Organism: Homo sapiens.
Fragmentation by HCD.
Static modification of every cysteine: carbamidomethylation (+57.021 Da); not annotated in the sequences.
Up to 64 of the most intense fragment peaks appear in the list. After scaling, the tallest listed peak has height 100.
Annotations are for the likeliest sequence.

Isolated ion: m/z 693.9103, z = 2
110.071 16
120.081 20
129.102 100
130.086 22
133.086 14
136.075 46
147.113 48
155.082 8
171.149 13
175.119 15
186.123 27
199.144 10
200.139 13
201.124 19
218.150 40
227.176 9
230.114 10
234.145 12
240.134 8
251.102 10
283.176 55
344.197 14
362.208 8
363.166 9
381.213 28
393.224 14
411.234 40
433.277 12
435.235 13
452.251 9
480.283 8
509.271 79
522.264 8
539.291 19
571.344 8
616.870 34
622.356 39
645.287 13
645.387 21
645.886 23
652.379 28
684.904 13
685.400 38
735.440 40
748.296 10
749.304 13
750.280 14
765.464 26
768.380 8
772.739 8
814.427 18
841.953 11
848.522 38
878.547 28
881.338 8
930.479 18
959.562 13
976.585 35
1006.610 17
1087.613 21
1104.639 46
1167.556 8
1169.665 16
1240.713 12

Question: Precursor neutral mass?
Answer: Result 1385.806 Da; calc: (m/z − 1.00728) × 2.

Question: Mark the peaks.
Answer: y1-H2O+ = 129.102 | y1-NH3+ = 130.086 | immonium Y = 136.075 | y1+ = 147.113 | b2+ = 155.082 | GK internal = 186.123 | y2-H2O+ = 200.139 | y2-NH3+ = 201.124 | y2+ = 218.150 | LL internal = 227.176 | b3+ = 283.176 | GAYA internal = 363.166 | y3+ = 381.213 | b4-H2O+ = 393.224 | b4+ = 411.234 | y4+ = 452.251 | y9-NH3++ = 480.283 | y5+ = 509.271 | b5-NH3+ = 522.264 | b5+ = 539.291 | y11++ = 616.870 | y6+ = 622.356 | y12++ = 645.387 | y12++ 13C = 645.886 | b6+ = 652.379 | parent-H2O++ = 684.904 | parent-NH3++ = 685.400 | y7+ = 735.440 | b7+ = 765.464 | y8+ = 848.522 | b8+ = 878.547 | y9-NH3+ = 959.562 | y9+ = 976.585 | b10+ = 1006.610 | y10-NH3+ = 1087.613 | y10+ = 1104.639 | b11+ = 1169.665 | b12+ = 1240.713

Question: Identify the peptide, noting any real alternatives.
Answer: PGKQQLLIGAYAK
Confidence in the match: 99%

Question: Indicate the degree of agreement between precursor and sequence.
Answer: The computed m/z is 693.9088; the error is therefore +2.1 ppm.

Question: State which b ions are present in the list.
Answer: b2, b3, b4, b5, b6, b7, b8, b10, b11 and b12.

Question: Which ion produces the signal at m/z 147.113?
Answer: Assignment for m/z 147.113: y1+, i.e. the last residue (K), charge 1+.